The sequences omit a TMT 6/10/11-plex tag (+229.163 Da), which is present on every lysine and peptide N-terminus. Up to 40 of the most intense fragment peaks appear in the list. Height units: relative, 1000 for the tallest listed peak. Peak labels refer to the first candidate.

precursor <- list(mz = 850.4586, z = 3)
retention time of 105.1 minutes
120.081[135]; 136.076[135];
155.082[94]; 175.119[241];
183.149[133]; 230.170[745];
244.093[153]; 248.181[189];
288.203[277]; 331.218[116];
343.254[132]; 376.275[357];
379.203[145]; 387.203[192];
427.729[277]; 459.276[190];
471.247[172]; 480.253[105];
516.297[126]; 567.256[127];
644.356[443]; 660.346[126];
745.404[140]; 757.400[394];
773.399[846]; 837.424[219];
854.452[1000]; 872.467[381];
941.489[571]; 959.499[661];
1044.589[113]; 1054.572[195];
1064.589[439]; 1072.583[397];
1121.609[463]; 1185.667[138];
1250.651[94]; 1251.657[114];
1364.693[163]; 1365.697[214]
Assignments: y1 +R 175.119 | y2 +I 288.203 | y5 +GWE 660.346 | y6 +P 757.400 | y6 2+ 379.203 | y7 +P 854.452 | y7 2+ 427.729 | y9 +PL 1064.589 | y10 +G 1121.609 | y11 +E 1250.651 | y12 +N 1364.693 | b1 +T 331.218 | b2 +Q 459.276 | b3 +G 516.297 | b4 +Q 644.356 | b5 +E 773.399 | b6 +V 872.467 | b7 +S 959.499 | b8 +L 1072.583 | b9 +I 1185.667 | y7-NH3 837.424 | b7-H2O 941.489 | b8-H2O 1054.572 | a5 745.404 | a8 1044.589 | internal-GP 155.082 | internal-NE 244.093 | internal-PPGWE 567.256 | cleaved tag 230.170 | y11 iso1 1251.657 | y12 iso1 1365.697
First choice: TQGQEVSLINEGPLPPGWEIR (0.99)
PTMs: only the fixed ones | Precursor error: +2.0 ppm | Protein match: E3 ubiquitin-protein ligase Su(dx) (Su(dx), Q9Y0H4) | Taxon: Drosophila melanogaster | Neutral mass: 2548.354 Da

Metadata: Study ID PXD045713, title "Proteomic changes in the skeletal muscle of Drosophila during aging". Organism(s): Drosophila melanogaster. Conditions of this sample: run type: fraction series; strain: w1118; material: thorax (skeletal muscle), male; mixed conditions: age 1 week and 8 weeks; fraction: 14. The digest was prepared with trypsin. Instrument: Orbitrap Fusion; fragmentation: HCD.